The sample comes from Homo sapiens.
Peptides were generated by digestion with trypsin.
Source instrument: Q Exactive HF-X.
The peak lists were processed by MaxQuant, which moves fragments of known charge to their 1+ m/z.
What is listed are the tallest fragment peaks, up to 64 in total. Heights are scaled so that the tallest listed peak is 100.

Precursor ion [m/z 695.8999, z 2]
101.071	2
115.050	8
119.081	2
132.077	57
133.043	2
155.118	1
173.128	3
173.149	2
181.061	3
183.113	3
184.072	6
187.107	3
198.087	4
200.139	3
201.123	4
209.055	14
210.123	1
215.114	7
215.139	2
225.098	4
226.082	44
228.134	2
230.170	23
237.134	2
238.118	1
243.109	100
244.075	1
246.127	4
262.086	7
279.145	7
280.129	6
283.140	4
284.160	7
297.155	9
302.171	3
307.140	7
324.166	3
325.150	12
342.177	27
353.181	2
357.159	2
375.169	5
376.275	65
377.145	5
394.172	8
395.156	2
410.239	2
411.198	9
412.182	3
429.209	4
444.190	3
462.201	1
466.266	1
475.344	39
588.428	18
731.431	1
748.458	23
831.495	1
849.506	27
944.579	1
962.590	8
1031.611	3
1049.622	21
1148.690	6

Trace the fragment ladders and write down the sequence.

The precursor ion (m/z 695.8999, charge 2+) has a neutral mass of 1389.785 Da.

The y series is read from the C-terminus and starts from water plus a proton (19.018):
y1 376.275: +357.257 = K(+229.16)
y2 475.344: +99.069 = V
y3 588.428: +113.084 = L/I
y4 748.458: +160.030 = C(+57.02)
y5 849.506: +101.048 = T
y6 962.590: +113.084 = L/I
y7 1049.622: +87.032 = S
y8 1148.690: +99.068 = V
MH+ minus the last y ion: 242.10 = a gap (could be N + Q, in either order)

Stepping through the b ions from the N-terminus, beginning from a proton (1.007):
b2 243.109: +242.102 = a gap (could be N + Q, in either order)
b3 342.177: +99.068 = V
b4 429.209: +87.032 = S

Sequence with mass gaps: <gap 242.102>VSLTC(+57.02)LVK(+229.16). L = Leu or Ile.

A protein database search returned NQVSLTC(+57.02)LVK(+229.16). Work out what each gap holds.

242.102 Da is NQ, whose residues add up to 242.102.
Calculated mass 1389.785 Da; observed 1389.785 Da.

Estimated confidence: 99%
Peak labels: 101.071 (Imm-Q), 133.043 (Imm-C(cam)), 173.128 (SL-28 internal), 183.113 (SL-18 internal), 187.107 (VS internal), 200.139 (QV-28 internal), 201.123 (SL internal), 215.114 (a2), 215.139 (LT internal), 225.098 (b2-18), 226.082 (b2-17), 228.134 (QV internal), 230.170 (cleaved tag), 243.109 (b2), 244.075 (TC(+57.02)-18 internal), 262.086 (TC(+57.02) internal), 284.160 (SLT-18 internal), 302.171 (SLT internal), 324.166 (b3-18), 325.150 (b3-17), 342.177 (b3), 357.159 (LTC(+57.02)-18 internal), 375.169 (LTC(+57.02) internal), 376.275 (y1), 411.198 (b4-18), 412.182 (b4-17), 429.209 (b4), 462.201 (SLTC(+57.02) internal), 475.344 (y2), 588.428 (y3), 731.431 (y4-17), 748.458 (y4), 831.495 (y5-18), 849.506 (y5), 944.579 (y6-18), 962.590 (y6), 1031.611 (y7-18), 1049.622 (y7), 1148.690 (y8)